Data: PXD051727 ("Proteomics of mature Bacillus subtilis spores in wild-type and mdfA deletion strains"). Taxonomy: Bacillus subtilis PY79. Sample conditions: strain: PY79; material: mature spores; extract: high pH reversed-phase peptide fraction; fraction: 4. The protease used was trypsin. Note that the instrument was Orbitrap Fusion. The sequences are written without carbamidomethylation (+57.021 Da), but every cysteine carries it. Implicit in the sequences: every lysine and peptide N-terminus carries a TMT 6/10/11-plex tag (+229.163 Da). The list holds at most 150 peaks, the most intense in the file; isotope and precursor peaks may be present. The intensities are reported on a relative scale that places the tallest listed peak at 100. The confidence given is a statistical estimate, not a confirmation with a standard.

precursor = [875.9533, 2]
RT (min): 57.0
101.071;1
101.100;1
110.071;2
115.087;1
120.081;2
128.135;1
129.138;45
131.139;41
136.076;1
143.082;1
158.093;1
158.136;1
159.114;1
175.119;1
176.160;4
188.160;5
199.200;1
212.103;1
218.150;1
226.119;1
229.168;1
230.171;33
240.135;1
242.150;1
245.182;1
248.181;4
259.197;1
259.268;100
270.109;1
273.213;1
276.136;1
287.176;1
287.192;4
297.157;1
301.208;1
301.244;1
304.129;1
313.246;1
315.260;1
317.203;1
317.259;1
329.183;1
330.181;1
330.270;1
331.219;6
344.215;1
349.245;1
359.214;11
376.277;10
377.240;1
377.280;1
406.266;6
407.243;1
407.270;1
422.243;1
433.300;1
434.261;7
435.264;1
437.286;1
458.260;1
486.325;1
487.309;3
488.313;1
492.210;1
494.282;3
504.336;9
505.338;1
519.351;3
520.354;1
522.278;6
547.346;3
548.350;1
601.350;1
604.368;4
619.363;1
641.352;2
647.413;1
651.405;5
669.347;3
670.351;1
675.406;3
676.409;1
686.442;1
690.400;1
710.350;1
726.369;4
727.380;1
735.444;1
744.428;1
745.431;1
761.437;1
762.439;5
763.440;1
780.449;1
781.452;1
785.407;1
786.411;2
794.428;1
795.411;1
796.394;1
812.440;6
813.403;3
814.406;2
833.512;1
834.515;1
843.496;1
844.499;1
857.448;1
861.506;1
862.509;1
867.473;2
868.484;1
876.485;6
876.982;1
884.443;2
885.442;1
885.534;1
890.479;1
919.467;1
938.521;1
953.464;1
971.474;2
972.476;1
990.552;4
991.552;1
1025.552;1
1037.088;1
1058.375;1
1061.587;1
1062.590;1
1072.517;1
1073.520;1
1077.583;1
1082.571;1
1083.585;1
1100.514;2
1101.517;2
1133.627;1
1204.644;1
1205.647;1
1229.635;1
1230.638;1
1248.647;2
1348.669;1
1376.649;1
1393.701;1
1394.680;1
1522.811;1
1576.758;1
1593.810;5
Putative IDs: {"EYFGSASEFQK": "high"}
Modified residues: only the fixed ones
Formula: C75[13C]8H121N15[15N]2O24
Precursor error: -3.4 ppm
Bonds covered: 10 of 10
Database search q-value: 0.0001
Observed mass: 1749.892 Da
Residues whose order the peaks leave open: none
Fragment annotation:
101.071 imm. Q
120.081 imm. F
128.135 tag reporter
129.138 tag reporter
131.139 tag reporter
136.076 imm. Y
230.171 cleaved tag
331.219 a1
359.214 b1
376.277 y1
377.280 y1 isotope
486.325 y2-H2O
487.309 y2-NH3
488.313 y2-NH3 isotope
492.210 int SEFQ
494.282 a2
504.336 y2
505.338 y2 isotope
522.278 b2
641.352 a3
651.405 y3
669.347 b3
670.351 b3 isotope
726.369 b4
762.439 y4-H2O
763.440 y4-H2O isotope
780.449 y4
781.452 y4 isotope
785.407 a5
813.403 b5
814.406 b5 isotope
867.473 y5
868.484 y5 isotope
884.443 b6
885.442 b6 isotope
938.521 y6
953.464 b7-H2O
971.474 b7
972.476 b7 isotope
1025.552 y7
1072.517 a8
1073.520 a8 isotope
1082.571 y8
1100.514 b8
1101.517 b8 isotope
1229.635 y9
1230.638 y9 isotope